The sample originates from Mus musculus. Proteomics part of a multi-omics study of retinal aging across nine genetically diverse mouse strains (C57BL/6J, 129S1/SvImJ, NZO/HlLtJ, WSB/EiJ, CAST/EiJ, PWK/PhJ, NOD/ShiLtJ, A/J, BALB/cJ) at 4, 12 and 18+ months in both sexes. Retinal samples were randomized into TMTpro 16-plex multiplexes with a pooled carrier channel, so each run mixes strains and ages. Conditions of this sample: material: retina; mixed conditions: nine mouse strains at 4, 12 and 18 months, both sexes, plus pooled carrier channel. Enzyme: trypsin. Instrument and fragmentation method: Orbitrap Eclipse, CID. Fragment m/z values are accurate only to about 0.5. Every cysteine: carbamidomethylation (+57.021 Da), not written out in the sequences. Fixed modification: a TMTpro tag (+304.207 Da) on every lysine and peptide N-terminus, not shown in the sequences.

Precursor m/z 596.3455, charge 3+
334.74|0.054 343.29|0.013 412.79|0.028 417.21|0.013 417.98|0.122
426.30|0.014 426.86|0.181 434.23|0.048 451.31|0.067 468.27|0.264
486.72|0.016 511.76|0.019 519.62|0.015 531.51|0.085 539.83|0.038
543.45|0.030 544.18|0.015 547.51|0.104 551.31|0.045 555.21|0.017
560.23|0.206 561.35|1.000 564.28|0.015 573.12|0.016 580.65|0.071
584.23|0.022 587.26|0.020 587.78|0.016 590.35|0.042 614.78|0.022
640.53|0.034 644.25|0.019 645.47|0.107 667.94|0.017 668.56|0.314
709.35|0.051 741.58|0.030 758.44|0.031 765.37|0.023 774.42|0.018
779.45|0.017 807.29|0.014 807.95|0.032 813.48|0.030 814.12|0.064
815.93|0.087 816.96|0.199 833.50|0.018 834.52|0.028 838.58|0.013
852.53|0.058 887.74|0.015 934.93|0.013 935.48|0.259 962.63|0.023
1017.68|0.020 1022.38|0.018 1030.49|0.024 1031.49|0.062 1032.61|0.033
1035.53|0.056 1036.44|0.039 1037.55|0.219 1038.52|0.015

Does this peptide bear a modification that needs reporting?
No, there is none to report.

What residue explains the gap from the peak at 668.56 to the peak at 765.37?
The gap is 96.81, which matches proline (P), residue mass 97.05.

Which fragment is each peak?
y1 +K (451.31), y3 +EE (709.35), y5 +PE (935.48), y5^2+ (468.27), y7^2+ +PS (560.23), b2 +LL (531.51), b3 +H (668.56), b3^2+ (334.74), b4 +P (765.37), b5 +S (852.53), b5^2+ (426.86), b7^2+ +PE (539.83), b5-H2O (834.52), b5-H2O^2+ (417.98), a3 (640.53)

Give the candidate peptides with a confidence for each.
LLHPSPEEEK, firm

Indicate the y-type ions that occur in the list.
y1, y3, y5 and y7.

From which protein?
Small ribosomal subunit protein eS27 (Rps27, Q6ZWU9), residues 7 to 16.